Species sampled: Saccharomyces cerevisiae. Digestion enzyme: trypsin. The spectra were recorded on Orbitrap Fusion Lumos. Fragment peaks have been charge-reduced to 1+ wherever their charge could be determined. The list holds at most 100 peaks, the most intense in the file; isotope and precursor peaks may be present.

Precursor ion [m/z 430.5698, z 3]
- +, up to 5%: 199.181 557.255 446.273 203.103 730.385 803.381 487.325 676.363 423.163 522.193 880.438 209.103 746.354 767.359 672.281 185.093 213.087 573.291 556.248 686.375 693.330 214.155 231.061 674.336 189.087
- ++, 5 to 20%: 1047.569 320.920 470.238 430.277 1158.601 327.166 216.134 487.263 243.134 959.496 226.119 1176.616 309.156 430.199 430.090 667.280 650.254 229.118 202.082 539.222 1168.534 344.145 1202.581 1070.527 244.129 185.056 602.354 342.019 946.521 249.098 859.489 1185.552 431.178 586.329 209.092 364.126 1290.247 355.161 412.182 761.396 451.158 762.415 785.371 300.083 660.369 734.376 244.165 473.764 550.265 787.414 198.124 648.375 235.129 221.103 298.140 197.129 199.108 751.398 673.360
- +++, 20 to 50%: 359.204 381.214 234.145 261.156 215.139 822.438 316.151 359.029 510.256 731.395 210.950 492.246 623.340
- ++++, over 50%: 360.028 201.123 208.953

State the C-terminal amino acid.
Lysine, i.e. K.

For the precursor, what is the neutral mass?
Neutral mass = 3 × (m/z − 1.00728) = 1288.688 Da.

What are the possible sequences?
IETSKEDLINK
Confidence: secure, 99%
Other candidates: none close

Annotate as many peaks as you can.
y2 (261.156), y4 (487.325), y4 2+ (244.165), y5 (602.354), y6 (731.395), y7 (859.489), y8 (946.521), y8 2+ (473.764), y9 (1047.569), y10 (1176.616), b2 (243.134), b7 (803.381), y2-NH3 (244.129), y10-H2O (1158.601), b7-H2O (785.371), a2 (215.139)